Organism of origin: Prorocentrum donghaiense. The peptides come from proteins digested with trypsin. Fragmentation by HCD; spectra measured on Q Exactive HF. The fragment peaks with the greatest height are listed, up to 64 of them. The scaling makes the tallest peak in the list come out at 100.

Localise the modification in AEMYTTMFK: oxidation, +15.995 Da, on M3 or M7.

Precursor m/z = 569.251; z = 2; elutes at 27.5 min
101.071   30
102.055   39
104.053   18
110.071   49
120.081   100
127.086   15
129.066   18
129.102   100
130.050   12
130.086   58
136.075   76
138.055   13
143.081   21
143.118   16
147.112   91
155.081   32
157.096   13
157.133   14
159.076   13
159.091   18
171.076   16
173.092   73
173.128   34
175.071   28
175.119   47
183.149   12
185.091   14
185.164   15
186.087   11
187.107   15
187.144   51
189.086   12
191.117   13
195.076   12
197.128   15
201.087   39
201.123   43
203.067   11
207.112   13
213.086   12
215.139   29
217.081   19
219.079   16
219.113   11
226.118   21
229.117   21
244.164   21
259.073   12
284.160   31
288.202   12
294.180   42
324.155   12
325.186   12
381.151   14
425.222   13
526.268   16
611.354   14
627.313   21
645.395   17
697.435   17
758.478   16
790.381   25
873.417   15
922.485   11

There is a fit between y4 at 526.268, y5 at 627.313 and y6 at 790.381 and M3, and none between y4 at 526.268, y5 at 627.313 and y6 at 790.381 and M7. It is on M3, making the peptide AEM[Oxidation]YTTMFK.

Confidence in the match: 0.99
Assigned peaks:
120.081 imm(F)
129.102 y1-18
147.112 y1
136.075 imm(Y)
173.092 a2
130.086 y1-17
294.180 y2
201.087 b2
102.055 imm(E)
790.381 y6
627.313 y5
104.053 imm(M)
526.268 y4
873.417 y7-64
425.222 y3